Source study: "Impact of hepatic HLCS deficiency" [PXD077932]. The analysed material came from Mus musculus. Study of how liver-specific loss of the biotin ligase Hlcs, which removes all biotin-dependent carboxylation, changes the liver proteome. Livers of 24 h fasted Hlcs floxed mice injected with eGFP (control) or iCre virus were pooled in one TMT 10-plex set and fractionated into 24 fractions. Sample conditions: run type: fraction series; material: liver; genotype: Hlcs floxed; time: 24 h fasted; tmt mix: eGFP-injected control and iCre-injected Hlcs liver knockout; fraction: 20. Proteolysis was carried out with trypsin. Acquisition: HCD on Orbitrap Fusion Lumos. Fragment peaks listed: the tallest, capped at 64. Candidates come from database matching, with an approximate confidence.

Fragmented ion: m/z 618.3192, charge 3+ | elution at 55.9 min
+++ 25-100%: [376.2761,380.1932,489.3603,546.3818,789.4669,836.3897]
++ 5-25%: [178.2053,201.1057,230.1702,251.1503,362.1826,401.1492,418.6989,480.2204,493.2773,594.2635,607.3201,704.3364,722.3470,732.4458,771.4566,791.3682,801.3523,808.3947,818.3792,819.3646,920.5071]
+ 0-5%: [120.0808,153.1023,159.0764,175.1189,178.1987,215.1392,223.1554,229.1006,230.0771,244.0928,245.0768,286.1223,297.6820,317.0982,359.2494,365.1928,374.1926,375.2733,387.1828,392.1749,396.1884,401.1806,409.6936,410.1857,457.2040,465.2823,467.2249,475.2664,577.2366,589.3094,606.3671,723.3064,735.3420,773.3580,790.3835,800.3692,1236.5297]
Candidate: ELHLNDNPMGDAGLK[TMT6plex] - 99%
Modifications: a TMT 6/10/11-plex tag on K15
Chemical formula: C76[13C]4H130N21[15N]O26S
Mass error: +0.3 ppm
Bonds covered: 12 of 14
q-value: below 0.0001
Protein: Ribonuclease inhibitor (Rnh1, Q91VI7)
Location: 112-126
Precursor neutral mass: 1851.936 Da
Labelled peaks:
376.2761,y1
489.3603,y2
546.3818,y3
732.4458,y5
789.4669,y6
920.5071,y7
380.1932,b3
493.2773,b4
607.3201,b5
722.3470,b6
836.3897,b7
418.6989,b7²⁺
467.2249,b8²⁺
1236.5297,b11
359.2494,y1-NH3
771.4566,y6-H2O
362.1826,b3-H2O
475.2664,b4-H2O
589.3094,b5-H2O
704.3364,b6-H2O
818.3792,b7-H2O
819.3646,b7-NH3
409.6936,b7-H2O²⁺
410.1857,b7-NH3²⁺
215.1392,a2
465.2823,a4
808.3947,a7
201.1057,internal-PM-CO
223.1554,internal-LH-CO
229.1006,internal-PM
230.0771,internal-ND
244.0928,internal-GDA
251.1503,internal-LH
286.1223,internal-PMG
365.1928,internal-HLN
401.1492,internal-PMGD
457.2040,internal-LNDN
480.2204,internal-HLND
230.1702,tag ion